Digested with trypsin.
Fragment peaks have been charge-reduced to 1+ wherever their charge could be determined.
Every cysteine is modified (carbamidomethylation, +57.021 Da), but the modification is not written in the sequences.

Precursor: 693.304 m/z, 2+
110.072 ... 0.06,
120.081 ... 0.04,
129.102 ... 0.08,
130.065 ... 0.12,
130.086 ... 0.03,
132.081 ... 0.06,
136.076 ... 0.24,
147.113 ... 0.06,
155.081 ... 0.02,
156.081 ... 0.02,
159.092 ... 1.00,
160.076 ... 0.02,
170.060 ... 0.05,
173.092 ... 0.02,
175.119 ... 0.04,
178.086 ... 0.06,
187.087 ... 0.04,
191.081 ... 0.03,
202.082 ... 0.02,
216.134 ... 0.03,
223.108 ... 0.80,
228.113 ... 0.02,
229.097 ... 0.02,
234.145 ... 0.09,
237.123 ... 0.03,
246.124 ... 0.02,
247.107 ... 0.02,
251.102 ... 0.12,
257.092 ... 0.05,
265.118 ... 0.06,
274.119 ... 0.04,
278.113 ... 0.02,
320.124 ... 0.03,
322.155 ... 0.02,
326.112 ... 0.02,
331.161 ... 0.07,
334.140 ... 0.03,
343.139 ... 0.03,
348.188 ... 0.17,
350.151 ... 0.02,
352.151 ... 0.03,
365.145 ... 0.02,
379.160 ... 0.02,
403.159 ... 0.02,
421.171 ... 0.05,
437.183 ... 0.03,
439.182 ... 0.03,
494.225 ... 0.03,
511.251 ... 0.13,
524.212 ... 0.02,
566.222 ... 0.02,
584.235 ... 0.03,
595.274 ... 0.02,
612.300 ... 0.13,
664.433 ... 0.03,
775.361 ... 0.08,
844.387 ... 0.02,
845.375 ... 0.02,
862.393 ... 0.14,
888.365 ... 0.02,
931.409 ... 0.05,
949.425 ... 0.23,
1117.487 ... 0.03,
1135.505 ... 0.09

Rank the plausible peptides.
SYWSSYTYNSK
Est. probability: 99%
Close rivals: none found

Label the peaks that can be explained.
129.102 is y1-H2O | 130.086 is y1-NH3 | 136.076 is imm Y | 147.113 is y1 | 159.092 is imm W | 202.082 is int NS | 216.134 is y2-H2O | 223.108 is a2 | 234.145 is y2 | 237.123 is int YT-CO | 246.124 is int WS-CO | 247.107 is int YT-H2O | 251.102 is b2 | 265.118 is int YT | 274.119 is int WS | 278.113 is int YN | 322.155 is int YW-CO | 331.161 is y3-NH3 | 334.140 is int SYT-H2O | 348.188 is y3 | 350.151 is int YW | 352.151 is int SYT | 365.145 is int YNS | 379.160 is int TYN | 437.183 is b3 | 439.182 is int SSYT | 494.225 is y4-NH3 | 511.251 is y4 | 524.212 is b4 | 595.274 is y5-NH3 | 612.300 is y5 | 775.361 is y6 | 844.387 is y7-H2O | 845.375 is y7-NH3 | 862.393 is y7 | 931.409 is y8-H2O | 949.425 is y8 | 1117.487 is y9-H2O | 1135.505 is y9

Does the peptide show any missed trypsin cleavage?
No missed sites.

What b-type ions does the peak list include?
b2, b3 and b4.

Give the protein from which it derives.
Peroxisomal multifunctional enzyme type 2 (LOC118265656, A0A9R0CZG3, Spodoptera frugiperda), residues 313 to 323 (shared; other genes: 1).